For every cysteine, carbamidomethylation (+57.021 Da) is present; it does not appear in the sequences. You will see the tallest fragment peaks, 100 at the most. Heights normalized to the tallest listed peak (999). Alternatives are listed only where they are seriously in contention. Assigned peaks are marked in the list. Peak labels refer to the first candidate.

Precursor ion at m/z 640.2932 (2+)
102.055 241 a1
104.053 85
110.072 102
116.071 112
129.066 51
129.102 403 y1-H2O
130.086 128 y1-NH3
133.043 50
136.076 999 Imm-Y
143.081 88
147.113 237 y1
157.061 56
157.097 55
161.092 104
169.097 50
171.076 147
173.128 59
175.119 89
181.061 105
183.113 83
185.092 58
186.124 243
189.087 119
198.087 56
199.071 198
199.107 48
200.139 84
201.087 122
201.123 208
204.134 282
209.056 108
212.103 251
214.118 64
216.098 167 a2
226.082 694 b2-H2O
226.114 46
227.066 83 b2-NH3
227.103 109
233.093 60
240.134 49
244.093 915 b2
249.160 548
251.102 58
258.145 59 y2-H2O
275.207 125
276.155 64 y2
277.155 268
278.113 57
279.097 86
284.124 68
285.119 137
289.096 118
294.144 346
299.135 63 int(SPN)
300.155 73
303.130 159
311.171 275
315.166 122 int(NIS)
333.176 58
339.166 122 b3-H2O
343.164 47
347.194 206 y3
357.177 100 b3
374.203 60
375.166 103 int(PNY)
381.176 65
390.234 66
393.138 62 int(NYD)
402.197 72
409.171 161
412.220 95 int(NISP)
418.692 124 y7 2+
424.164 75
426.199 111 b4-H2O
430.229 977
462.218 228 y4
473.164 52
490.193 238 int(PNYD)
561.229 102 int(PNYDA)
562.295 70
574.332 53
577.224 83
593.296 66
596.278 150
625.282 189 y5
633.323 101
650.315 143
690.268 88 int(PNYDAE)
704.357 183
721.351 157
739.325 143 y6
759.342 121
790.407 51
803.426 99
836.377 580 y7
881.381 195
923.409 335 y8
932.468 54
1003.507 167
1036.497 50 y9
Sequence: ENISPNYDAEK
P(correct): 99%
Mods: none; Formula: C54H82N14O22; Mass error: -0.8 ppm; Share of listed intensity explained: 44%; Protein match: Uncharacterized protein (A0AC11AV00); Protein positions: 56-66; Protein's organism: Ovis aries; Observed mass: 1278.572 Da; Stretches of unproven order: E1-N2

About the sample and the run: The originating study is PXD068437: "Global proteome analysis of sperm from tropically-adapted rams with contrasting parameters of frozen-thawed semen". The sample analysed here came from Ovis aries. Label-free shotgun proteomics of sperm from tropically adapted hair rams classified as high or low semen freezability based on the loss of post-thaw motility. Each ram contributed two pooled sperm samples, from odd- and even-numbered collection days, each run in technical duplicate. The aim was to find proteins linked to sperm cryotolerance. Recorded for this sample: strain: hair sheep. The digestion used trypsin. Mass spectrometer: Q Exactive Plus.